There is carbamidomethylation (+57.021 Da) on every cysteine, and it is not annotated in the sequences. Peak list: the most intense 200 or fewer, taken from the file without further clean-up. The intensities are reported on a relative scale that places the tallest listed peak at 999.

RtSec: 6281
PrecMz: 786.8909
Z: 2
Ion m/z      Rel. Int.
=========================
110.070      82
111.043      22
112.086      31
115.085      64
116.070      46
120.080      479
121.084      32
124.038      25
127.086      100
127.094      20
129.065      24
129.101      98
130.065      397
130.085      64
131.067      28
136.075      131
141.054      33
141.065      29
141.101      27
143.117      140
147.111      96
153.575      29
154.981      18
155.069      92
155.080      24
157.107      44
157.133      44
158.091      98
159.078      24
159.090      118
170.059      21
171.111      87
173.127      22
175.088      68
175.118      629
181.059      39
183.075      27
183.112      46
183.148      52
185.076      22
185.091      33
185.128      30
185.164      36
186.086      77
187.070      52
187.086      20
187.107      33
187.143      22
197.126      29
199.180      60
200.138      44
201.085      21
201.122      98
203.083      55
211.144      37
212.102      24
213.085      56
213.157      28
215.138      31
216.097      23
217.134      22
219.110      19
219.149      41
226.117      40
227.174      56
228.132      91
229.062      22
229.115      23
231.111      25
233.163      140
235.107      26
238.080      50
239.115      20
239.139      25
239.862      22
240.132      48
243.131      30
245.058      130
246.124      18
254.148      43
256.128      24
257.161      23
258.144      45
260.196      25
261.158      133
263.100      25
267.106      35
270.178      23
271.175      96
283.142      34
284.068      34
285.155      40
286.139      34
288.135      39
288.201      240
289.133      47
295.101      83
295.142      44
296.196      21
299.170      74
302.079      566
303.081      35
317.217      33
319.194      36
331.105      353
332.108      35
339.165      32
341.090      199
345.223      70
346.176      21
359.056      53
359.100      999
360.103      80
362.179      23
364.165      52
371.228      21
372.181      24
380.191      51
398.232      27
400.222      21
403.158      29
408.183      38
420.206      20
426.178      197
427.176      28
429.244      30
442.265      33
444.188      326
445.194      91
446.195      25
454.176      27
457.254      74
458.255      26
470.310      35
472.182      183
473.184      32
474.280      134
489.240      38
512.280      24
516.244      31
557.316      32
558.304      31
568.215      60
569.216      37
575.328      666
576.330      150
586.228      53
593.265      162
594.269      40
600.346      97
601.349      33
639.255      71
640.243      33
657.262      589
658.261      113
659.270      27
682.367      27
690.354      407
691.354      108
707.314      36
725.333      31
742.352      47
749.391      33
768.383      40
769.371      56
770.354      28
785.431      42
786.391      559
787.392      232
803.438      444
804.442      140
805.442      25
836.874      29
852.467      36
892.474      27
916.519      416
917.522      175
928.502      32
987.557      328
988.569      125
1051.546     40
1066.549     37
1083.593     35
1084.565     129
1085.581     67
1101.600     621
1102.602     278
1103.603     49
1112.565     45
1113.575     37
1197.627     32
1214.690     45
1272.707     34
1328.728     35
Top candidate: M(+15.99)N(-17.03)GGINALLDTWIR
Assignment confidence: 90%
Error: -6.0 ppm
Intensity explained: 64%
Backbone bonds with an ion: 12 of 13
Neutral mass: 1571.767 Da
Order not fixed by the main ion series: M1-N2
Matched peaks:
| m/z | ion |
|---|---|
| 112.086 | imm. R-NH3 |
| 143.117 | internal GI-CO |
| 157.107 | y(1)-H2O |
| 157.133 | internal AL-CO |
| 158.091 | y(1)-NH3 |
| 159.090 | imm. W |
| 171.111 | internal GI |
| 175.118 | y(1) |
| 181.059 | b(2)-CH4SO |
| 185.128 | internal AL |
| 186.086 | internal NA |
| 199.180 | internal LL-CO |
| 200.138 | internal IN-CO |
| 201.122 | internal LD-CO |
| 227.174 | internal LL |
| 228.132 | internal IN |
| 229.115 | internal LD |
| 238.080 | b(3)-CH4SO |
| 245.058 | b(2) |
| 271.175 | y(2)-NH3 |
| 284.068 | b(3)-H2O |
| 285.155 | internal GIN |
| 288.135 | internal TW |
| 288.201 | y(2) |
| 295.101 | b(4)-CH4SO |
| 299.170 | internal INA |
| 302.079 | b(3) |
| 303.081 | b(3) isotope |
| 331.105 | a(4) |
| 332.108 | a(4) isotope |
| 341.090 | b(4)-H2O |
| 359.100 | b(4) |
| 360.103 | b(4) isotope |
| 403.158 | internal DTW |
| 408.183 | b(5)-CH4SO |
| 444.188 | a(5) |
| 445.194 | a(5) isotope |
| 446.195 | a(5) 2nd isotope |
| 454.176 | b(5)-H2O |
| 457.254 | y(3)-NH3 |
| 458.255 | y(3)-NH3 isotope |
| 472.182 | b(5) |
| 473.184 | b(5) isotope |
| 474.280 | y(3) |
| 516.244 | internal LDTW |
| 557.316 | y(4)-H2O |
| 558.304 | y(4)-NH3 |
| 568.215 | b(6)-H2O |
| 569.216 | b(6)-H2O isotope |
| 575.328 | y(4) |
| 576.330 | y(4) isotope |
| 586.228 | b(6) |
| 593.265 | b(7)-CH4SO |
| 594.269 | b(7)-CH4SO isotope |
| 639.255 | b(7)-H2O |
| 657.262 | b(7) |
| 658.261 | b(7) isotope |
| 659.270 | b(7) 2nd isotope |
| 690.354 | y(5) |
| 691.354 | y(5) isotope |
| 742.352 | a(8) |
| 770.354 | b(8) |
| 803.438 | y(6) |
| 804.442 | y(6) isotope |
| 805.442 | y(6) 2nd isotope |
| 916.519 | y(7) |
| 917.522 | y(7) isotope |
| 987.557 | y(8) |
| 988.569 | y(8) isotope |
| 1083.593 | y(9)-H2O |
| 1084.565 | y(9)-NH3 |
| 1101.600 | y(9) |
| 1102.602 | y(9) isotope |
| 1103.603 | y(9) 2nd isotope |
| 1214.690 | y(10) |
| 1328.728 | y(12) |

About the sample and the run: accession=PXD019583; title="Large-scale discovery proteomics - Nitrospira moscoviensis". Organism of origin: Nitrospira moscoviensis. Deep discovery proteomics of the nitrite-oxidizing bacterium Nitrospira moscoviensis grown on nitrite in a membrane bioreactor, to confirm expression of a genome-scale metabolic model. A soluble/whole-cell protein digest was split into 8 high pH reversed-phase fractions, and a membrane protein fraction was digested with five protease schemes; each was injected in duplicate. Conditions of this sample: run type: fraction series; strain: M-1; genome: NZ_CP011801.1; material: cells; medium: NOB mineral salts medium with nitrite; setting: membrane bioreactor, steady state; extract: soluble protein fraction, high pH reversed-phase fractionated; fraction: high pH fraction 8. Digestion of the proteins employed trypsin. Instrument used: Q Exactive.